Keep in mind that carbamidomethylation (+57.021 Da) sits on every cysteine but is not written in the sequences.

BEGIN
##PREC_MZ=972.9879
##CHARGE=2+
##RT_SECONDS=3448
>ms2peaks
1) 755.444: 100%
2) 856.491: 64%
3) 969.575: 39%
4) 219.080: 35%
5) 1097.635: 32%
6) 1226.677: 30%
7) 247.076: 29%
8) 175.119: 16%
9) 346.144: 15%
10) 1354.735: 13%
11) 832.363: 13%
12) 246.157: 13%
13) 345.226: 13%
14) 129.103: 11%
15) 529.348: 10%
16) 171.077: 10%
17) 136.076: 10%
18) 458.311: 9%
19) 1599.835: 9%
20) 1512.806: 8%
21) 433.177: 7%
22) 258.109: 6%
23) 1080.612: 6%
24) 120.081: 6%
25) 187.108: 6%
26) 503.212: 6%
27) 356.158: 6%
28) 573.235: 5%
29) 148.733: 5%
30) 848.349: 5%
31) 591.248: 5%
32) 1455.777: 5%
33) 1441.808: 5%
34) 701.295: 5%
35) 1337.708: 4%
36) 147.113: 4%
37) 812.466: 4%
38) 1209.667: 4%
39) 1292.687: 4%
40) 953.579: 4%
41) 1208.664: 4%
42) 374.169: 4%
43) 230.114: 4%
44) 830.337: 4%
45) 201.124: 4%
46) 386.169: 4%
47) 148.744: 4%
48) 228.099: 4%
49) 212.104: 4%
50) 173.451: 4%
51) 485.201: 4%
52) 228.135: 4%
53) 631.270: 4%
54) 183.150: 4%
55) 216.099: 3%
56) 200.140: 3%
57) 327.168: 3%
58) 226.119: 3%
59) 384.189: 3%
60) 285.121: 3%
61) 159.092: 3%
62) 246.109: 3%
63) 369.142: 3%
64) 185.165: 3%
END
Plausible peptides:
1) DMVSGTQEQLTPEALVAR (confidence 99%)
Molecular formula: C81H137N23O30S
Precursor error: -0.5 ppm
Share of listed intensity explained: 79%
Order not fixed by the main ion series: D1-M2, P12-E13
Fragment ions: y1 at 175.119, y2 at 246.157, y3 at 345.226, y4 at 458.311, y5 at 529.348, y7 at 755.444, y8 at 856.491, y9 at 969.575, y10 at 1097.635, y11 at 1226.677, y12 at 1354.735, y13 at 1455.777, y14 at 1512.806, y15 at 1599.835, b2 at 247.076, b3 at 346.144, b4 at 433.177, b6 at 591.248, b8 at 848.349, y10-NH3 at 1080.612, y11-H2O at 1208.664, y12-NH3 at 1337.708, b6-H2O at 573.235, b7-H2O at 701.295, b8-H2O at 830.337, a2 at 219.080, VS internal at 187.108, TQ-H2O internal at 212.104, SGT-H2O internal at 228.099, TQ internal at 230.114, SGT internal at 246.109, QE internal at 258.109, SGTQ internal at 374.169, QEQ internal at 386.169, y11-H2O isotope at 1209.667

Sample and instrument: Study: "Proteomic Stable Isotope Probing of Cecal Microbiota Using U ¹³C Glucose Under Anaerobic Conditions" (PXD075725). Sample conditions: organism: mouse cecal microbiota; treatment: 100% U-13C glucose labelling; medium: deoxygenated M9 medium with 0.3 g/L sodium thioglycolate; setting: anaerobic incubation. Protein cleavage by trypsin. Which instrument and fragmentation? Orbitrap Fusion Lumos and HCD.